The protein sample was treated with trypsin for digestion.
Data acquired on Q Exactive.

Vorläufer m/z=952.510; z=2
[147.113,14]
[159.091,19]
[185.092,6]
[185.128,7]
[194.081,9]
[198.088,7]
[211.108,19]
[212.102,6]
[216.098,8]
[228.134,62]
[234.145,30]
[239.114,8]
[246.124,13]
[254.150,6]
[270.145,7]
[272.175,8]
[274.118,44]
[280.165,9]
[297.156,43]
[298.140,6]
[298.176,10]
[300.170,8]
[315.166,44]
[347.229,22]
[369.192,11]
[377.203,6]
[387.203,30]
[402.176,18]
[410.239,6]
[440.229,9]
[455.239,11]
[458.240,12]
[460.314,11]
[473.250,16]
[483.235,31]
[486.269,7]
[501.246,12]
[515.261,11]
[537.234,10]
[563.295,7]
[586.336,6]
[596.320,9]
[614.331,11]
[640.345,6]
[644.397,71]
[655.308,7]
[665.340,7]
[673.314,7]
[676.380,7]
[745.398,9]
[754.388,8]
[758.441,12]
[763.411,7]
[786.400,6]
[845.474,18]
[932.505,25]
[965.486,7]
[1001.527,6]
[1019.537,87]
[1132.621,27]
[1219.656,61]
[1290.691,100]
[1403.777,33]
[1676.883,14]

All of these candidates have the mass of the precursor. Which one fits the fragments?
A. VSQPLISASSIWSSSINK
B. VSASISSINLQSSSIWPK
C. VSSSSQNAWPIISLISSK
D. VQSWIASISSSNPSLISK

VQSWIASISSSNPSLISK (D). In terms of matched b and y ions, the counts are 2 for A, 2 for B, 2 for C and 18 for D.

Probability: 0.99
Annotated peaks:
mz,ion
1290.691,y13
1019.537,y10
644.397,y6
228.134,b2
1219.656,y12
274.118,int SW
315.166,b3
297.156,b3-H2O
1403.777,y14
483.235,b4-H2O
234.145,y2
387.203,int SWI
1132.621,y11
932.505,y9
347.229,y3
159.091,Imm-W
211.108,b2-NH3
402.176,int QSW
845.474,y8
473.250,a4
147.113,y1
1676.883,y16
246.124,int SW-CO
758.441,y7
501.246,b4
458.240,y9-NH3^2+
460.314,y4
369.192,int SWI-H2O
515.261,int QSWI
614.331,b5
298.176,int PSL
596.320,b5-H2O
280.165,int PSL-H2O
754.388,b7-H2O
300.170,int WI
272.175,int WI-CO
216.098,int QS
185.128,int IA
198.088,int QS-H2O
586.336,a5
212.102,int NP
185.092,int PS
1001.527,y10-H2O
298.140,b3-NH3